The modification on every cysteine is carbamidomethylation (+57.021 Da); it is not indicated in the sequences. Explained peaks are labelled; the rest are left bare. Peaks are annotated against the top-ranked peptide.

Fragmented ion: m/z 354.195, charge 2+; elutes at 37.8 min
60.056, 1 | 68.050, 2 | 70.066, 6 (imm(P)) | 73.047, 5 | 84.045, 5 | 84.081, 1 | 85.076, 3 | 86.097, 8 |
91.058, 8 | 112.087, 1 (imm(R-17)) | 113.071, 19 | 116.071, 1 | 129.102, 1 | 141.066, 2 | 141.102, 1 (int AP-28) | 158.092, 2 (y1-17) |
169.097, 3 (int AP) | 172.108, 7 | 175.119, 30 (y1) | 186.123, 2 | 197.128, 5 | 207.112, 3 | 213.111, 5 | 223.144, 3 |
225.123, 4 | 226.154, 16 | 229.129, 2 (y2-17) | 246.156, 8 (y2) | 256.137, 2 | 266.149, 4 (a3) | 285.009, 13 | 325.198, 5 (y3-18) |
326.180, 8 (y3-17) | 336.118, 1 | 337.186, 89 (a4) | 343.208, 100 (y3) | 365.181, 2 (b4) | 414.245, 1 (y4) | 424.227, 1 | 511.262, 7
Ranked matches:
* (+42.01)-PPGAPAR	confident, 99%
Modified residues: acetylation on the N-terminus
Molecular formula: C31H50N10O9
Matched intensity: 68%
Backbone bonds with an ion: 4 of 6
Protein match: Polycystin-1 (Pkd1, F1MAD3)
Protein positions: 2-8
Species: Rattus norvegicus

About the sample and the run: Species in the dataset: Macaca mulatta and Rattus norvegicus. Sample details: material: dorsolateral prefrontal cortex; time: 15.5 years of age; age group: young; extract: heat-stable fraction, TiO2 phosphopeptide enrichment. The sample was digested using trypsin. Source instrument: Q Exactive.